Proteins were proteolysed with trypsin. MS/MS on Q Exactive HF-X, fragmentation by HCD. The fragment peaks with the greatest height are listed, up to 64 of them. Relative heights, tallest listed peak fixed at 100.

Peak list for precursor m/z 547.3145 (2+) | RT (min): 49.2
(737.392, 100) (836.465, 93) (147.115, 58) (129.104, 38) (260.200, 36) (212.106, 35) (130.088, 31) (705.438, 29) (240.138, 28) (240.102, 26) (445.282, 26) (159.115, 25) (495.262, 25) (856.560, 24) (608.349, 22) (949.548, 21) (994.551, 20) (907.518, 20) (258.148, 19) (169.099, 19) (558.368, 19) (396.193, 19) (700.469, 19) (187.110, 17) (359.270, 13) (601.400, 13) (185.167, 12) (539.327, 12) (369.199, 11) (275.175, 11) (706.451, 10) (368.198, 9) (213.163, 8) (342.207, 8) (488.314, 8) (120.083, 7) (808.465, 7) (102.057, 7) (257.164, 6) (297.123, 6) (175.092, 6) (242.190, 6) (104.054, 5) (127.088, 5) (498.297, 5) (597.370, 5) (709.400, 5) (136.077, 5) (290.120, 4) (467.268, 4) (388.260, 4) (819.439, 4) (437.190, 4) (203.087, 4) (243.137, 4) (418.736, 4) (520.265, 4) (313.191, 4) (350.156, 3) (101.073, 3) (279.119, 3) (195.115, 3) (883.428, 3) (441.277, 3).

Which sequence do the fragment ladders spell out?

The precursor m/z of 547.3145 at charge 2+ translates to a neutral mass of 1092.614 Da.

y ions, from the C-terminus, starting at water plus a proton (19.018):
y1 147.115: +128.097 = K
y2 275.175: +128.060 = Q
y3 388.260: +113.085 = L/I
y4 445.282: +57.022 = G
y5 558.368: +113.086 = L/I
y6 705.438: +147.070 = F
y8 907.518: +202.080 = a gap, perhaps A + M, or C + V, or T + T
y9 994.551: +87.033 = S
From the final y ion to the full peptide (MH+): 99.07 = V

b ladder as read from the N-terminus, with a proton (1.007) as the base:
b2 187.110: +186.103 = a gap, perhaps S + V
b3 258.148: +71.038 = A

The complement of y 705.438 lies 131.04 from b 258.148: M

Answer: the peptide is VSAMFIGIQK, with calculated mass 1092.600 Da. The ladders do not distinguish L from I.

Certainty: 99%
Fragment annotation:
101.073  Imm-Q
104.054  Imm-M
120.083  Imm-F
129.104  y1-H2O
130.088  y1-NH3
147.115  y1
159.115  a2
169.099  b2-H2O
175.092  internal AM-CO
187.110  b2
203.087  internal AM
240.138  b3-H2O
257.164  y2-H2O
258.148  b3
275.175  y2
279.119  internal MF
290.120  internal SAM
350.156  internal AMF
388.260  y3
437.190  internal SAMF
445.282  y4
558.368  y5
705.438  y6
907.518  y8
994.551  y9